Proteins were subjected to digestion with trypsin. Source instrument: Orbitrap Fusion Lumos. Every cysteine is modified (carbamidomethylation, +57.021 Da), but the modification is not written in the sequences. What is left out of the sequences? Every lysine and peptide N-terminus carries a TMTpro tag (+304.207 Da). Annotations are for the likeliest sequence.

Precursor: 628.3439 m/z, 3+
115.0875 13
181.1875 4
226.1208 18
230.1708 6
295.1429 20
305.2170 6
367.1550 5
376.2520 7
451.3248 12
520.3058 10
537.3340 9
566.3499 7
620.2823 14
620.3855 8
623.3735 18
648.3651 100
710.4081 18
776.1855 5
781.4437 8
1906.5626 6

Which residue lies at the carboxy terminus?
The residue is lysine (K).

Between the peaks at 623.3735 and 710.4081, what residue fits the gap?
With a residue mass of 87.0320, serine (S) matches the gap of 87.0346.

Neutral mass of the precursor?
Neutral mass = 3 × (m/z − 1.00728) = 1882.010 Da.

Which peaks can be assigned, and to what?
y1+ +K (451.3248); y2+ +D (566.3499); y3+ +G (623.3735); y4+ +S (710.4081); y5+ +A (781.4437); b1+ +A (376.2520); b3+ +SG (520.3058); b4+ +Q (648.3651); internal QP (226.1208); cleaved tag (305.2170)

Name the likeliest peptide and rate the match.
- ASGQPQSAAASGDK (confidence 99%)

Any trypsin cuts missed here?
No.

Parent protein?
ADP-ribosylation factor GTPase-activating protein 1 (Arfgap1, Q9EPJ9), residues 149 to 162.

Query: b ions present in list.
b1, b3 and b4.

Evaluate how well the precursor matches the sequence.
Error +3.0 ppm vs. calculated m/z 628.3420.